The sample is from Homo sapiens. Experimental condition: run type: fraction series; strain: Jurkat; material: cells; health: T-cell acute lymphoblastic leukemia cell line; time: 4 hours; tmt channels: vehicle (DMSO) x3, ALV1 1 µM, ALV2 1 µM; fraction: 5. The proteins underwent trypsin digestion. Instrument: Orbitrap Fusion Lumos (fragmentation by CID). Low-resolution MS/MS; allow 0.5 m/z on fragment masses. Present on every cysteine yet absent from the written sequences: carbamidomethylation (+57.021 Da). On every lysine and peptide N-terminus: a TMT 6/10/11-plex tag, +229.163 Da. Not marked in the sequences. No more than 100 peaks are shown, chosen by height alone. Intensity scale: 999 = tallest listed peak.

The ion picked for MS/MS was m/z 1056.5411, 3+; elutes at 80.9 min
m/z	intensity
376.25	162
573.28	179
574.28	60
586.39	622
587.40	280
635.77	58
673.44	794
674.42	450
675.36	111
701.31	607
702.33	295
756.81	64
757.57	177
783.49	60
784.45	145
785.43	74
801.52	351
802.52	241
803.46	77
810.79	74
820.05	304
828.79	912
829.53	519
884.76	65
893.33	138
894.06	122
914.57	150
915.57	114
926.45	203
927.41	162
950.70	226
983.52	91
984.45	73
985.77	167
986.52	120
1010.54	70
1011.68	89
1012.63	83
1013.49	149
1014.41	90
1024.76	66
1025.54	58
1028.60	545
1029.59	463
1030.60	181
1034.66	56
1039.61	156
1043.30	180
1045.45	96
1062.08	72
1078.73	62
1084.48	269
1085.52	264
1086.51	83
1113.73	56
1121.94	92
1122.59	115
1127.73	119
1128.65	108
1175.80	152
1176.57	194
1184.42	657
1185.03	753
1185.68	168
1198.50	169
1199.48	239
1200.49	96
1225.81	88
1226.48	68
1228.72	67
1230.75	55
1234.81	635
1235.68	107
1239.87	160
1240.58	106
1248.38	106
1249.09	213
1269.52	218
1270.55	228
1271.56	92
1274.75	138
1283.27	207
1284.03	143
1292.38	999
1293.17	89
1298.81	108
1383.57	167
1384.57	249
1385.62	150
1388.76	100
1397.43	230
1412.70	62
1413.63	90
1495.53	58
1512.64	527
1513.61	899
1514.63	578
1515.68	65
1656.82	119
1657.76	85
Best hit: NNDQPQSANANEPQDSTVNLQSPLK
Posterior probability: 0.99
Next best: none in contention
Chemical formula: C126[13C]8H217N37[15N]2O49
Mass error: +3.7 ppm
Bond coverage: 17 of 24
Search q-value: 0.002
Observed mass: 3166.601 Da
Peak identities:
m/z 376.25: y1
m/z 586.39: y3
m/z 673.44: y4
m/z 801.52: y5
m/z 914.57: y6
m/z 1028.60: y7
m/z 1228.72: y9
m/z 828.79: y13²⁺
m/z 985.77: y16²⁺
m/z 1185.68: y20²⁺
m/z 573.28: b3
m/z 701.31: b4
m/z 926.45: b6
m/z 1013.49: b7
m/z 1084.48: b8
m/z 1198.50: b9
m/z 1269.52: b10
m/z 1383.57: b11
m/z 1512.64: b12
m/z 756.81: b12²⁺
m/z 1184.42: b20²⁺
m/z 1248.38: b21²⁺
m/z 783.49: y5-H2O
m/z 784.45: y5-NH3
m/z 1010.54: y7-H2O
m/z 1127.73: y8 or b19²⁺
m/z 574.28: b3 iso1
m/z 587.40: y3 iso1
m/z 674.42: y4 iso1
m/z 702.33: b4 iso1
m/z 785.43: y5-NH3 iso1
m/z 1014.41: b7 iso1